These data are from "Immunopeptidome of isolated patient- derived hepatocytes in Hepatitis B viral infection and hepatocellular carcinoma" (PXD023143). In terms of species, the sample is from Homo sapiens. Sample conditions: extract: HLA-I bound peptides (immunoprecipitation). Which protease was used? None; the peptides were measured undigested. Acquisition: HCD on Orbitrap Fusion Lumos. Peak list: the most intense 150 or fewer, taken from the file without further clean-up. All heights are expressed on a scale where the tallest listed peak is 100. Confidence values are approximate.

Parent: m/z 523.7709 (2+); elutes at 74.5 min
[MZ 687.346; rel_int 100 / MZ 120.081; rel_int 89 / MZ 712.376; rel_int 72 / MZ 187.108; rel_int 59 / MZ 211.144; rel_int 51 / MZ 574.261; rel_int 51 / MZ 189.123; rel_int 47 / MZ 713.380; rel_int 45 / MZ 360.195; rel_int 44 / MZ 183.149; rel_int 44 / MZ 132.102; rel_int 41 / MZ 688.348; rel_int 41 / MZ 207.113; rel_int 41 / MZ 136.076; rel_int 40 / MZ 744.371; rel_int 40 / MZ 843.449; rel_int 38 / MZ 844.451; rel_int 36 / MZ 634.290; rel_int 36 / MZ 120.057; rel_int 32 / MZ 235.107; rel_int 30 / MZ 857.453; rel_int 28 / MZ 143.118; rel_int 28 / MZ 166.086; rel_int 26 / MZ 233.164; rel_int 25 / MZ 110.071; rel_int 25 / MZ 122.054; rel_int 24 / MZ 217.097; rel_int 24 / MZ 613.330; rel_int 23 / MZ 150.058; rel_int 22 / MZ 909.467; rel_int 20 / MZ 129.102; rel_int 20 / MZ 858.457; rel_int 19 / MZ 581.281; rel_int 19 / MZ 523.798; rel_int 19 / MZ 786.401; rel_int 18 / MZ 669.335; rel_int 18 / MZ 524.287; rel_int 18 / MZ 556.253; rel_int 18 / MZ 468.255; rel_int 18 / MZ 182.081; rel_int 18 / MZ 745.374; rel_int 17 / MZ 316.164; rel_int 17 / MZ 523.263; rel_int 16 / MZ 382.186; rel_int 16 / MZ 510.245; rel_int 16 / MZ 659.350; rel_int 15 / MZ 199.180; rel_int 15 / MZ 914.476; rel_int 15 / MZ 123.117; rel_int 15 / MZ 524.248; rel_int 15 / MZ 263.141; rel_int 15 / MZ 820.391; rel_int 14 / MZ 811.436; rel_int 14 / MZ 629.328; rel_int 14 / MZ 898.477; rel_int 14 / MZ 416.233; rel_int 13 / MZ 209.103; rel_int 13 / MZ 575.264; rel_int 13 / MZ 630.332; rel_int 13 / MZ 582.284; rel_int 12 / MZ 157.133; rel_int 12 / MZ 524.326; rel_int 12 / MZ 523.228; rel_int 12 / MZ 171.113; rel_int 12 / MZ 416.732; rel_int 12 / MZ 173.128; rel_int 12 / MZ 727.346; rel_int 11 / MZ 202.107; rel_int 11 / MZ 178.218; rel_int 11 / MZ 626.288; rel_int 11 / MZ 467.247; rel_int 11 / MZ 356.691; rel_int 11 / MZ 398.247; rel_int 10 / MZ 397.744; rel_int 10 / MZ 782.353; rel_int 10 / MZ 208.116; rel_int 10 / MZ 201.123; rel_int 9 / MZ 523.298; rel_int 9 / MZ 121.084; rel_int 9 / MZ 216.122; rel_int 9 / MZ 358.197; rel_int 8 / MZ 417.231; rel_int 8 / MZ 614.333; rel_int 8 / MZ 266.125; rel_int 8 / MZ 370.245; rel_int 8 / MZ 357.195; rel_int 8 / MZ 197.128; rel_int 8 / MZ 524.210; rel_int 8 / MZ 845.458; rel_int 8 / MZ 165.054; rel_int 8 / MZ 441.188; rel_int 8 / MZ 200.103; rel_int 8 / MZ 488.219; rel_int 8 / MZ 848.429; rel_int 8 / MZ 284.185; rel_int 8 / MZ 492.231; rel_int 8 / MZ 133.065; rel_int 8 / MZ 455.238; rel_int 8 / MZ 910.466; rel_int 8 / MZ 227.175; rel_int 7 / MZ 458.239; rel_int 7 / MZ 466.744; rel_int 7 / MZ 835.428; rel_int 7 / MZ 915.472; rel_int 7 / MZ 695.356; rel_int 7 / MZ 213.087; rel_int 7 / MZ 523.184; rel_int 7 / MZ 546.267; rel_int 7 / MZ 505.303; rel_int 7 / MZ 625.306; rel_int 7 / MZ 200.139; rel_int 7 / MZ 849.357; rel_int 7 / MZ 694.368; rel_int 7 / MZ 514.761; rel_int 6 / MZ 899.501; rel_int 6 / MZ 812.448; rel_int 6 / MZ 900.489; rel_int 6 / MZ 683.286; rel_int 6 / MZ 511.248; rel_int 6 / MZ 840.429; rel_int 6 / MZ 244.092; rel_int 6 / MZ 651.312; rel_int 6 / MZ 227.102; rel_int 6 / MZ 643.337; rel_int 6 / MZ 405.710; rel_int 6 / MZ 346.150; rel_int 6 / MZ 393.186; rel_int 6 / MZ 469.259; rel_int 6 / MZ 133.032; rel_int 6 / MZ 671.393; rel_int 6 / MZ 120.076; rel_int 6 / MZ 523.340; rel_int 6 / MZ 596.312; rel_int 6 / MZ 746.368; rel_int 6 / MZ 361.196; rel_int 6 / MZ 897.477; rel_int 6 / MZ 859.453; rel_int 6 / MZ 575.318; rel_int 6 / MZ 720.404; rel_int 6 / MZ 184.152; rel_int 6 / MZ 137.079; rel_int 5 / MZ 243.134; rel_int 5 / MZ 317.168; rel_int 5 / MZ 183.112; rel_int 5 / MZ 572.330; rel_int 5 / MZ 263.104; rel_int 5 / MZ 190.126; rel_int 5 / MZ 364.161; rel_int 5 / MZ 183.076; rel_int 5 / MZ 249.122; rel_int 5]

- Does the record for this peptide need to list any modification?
  No modifications to list.

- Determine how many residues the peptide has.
  It has 9 residues.

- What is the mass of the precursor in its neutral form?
  1045.527 Da, obtained as 2 × (m/z − 1.00728).

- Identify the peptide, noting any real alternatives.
  HATTYIPLM, confident

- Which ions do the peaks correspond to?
  - Imm-H, 110.071
- Imm-Y, 136.076
- Imm-Y+i, 137.079
- y1, 150.058
- b2, 209.103
- y2, 263.141
- y3, 360.195
- y3+i, 361.196
- b4-H2O, 393.186
- precursor-H2O(2+), 514.761
- a5, 546.267
- b5-H2O, 556.253
- b5, 574.261
- b5+i, 575.264
- a6, 659.350
- b6-H2O, 669.335
- b6, 687.346
- b6+i, 688.348
- b8, 897.477
- y8, 909.467
- y8+i, 910.466